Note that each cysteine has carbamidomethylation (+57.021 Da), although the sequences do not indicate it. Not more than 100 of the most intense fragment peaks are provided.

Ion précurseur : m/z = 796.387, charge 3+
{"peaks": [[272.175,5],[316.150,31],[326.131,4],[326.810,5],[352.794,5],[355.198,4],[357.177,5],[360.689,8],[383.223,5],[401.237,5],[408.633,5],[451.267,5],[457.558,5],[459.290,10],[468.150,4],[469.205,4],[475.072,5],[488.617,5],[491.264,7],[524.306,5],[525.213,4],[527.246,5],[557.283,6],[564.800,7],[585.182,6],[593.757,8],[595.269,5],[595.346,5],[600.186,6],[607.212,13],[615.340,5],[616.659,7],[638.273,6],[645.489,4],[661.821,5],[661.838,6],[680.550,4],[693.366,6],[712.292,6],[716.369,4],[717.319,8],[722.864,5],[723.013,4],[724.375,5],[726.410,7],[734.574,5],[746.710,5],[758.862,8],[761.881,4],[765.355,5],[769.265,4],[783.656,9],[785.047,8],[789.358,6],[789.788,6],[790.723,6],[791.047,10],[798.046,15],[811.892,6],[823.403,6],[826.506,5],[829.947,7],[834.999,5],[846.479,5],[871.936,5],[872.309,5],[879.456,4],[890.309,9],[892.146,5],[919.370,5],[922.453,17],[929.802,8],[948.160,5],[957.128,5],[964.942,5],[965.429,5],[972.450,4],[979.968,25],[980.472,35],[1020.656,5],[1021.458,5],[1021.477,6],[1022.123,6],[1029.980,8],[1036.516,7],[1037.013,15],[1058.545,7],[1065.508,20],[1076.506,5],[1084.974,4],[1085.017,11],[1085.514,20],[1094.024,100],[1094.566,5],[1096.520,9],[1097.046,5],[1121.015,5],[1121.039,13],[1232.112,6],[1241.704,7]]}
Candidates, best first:
1. SLDLDSIIAEVKAQYEDIAQK, carrying a calcium ion in place of two protons (+37.947 Da) at an undetermined site	about even, 40%
2. something unlisted	about even, 60%
Observed mass: 2386.139 Da
Peak annotations:
- y19^2, 1094.024
- y17^2 13C, 980.472
- b3, 316.150
- y17^2, 979.968
- y19-NH3^2, 1085.514
- y9, 1065.508
- y16^2, 922.453
- y18^2 13C, 1037.013
- b20^2, 1121.039
- y19-H2O^2, 1085.017
- y4, 459.290
- y18^2, 1036.516
- y5-NH3, 557.283
- precursor-NH3^3, 790.723
- b18^2, 1021.477
- b12^2, 661.821
- b17^2, 964.942

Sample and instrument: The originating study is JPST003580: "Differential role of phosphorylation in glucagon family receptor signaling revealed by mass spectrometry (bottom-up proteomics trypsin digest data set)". Origin (species): Homo sapiens. Sample conditions: strain: FreeStyle 293-F; material: cells; treatment: vehicle (DMSO); time: 10 min. For digestion, trypsin was used.